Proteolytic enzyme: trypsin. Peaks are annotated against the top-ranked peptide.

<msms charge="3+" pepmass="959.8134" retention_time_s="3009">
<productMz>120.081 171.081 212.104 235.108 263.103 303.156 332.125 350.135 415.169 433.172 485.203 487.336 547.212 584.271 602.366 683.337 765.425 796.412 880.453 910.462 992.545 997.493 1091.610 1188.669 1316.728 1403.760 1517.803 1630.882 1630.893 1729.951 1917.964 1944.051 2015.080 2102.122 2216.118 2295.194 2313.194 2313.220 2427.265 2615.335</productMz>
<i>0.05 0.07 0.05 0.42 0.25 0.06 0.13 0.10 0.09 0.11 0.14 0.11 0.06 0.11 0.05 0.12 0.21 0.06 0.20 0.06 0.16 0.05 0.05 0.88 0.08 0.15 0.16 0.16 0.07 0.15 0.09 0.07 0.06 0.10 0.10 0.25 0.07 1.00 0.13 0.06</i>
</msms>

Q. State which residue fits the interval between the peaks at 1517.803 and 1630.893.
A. The gap comes to 113.090. The residue that fits is leucine or isoleucine (L/I), residue mass 113.084.

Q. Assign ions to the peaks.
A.
2313.220 → y(21)+
1188.669 → y(10)+
235.108 → a(2)+
263.103 → b(2)+
2295.194 → y(21)-H2O+
765.425 → y(6)+
992.545 → y(8)+
1517.803 → y(13)+
1403.760 → y(12)+
1729.951 → y(15)+
332.125 → b(3)-H2O+
2427.265 → y(22)+
433.172 → b(4)-H2O+
487.336 → y(4)+
350.135 → b(3)+
2102.122 → y(19)+
1316.728 → y(11)+
1944.051 → y(17)+
1630.893 → y(14)+
2615.335 → y(24)+
547.212 → b(5)-H2O+
2015.080 → y(18)+
212.104 → internal NP
602.366 → y(5)+
120.081 → F immonium
1091.610 → y(9)+

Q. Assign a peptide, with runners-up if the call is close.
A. DFSTNPNSADVVLNSQPVLNYDALRK
ID confidence: secure

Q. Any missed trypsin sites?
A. 1 (after R25).

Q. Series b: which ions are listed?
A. b2 and b3.

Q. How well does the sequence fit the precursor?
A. Error in ppm: -4.2 (calculated m/z 959.8174).

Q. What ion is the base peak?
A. At m/z 2313.220 the ion is y(21)+, which denotes the last 21 residues (PNSADVVLNSQPVLNYDALRK), charge 1+.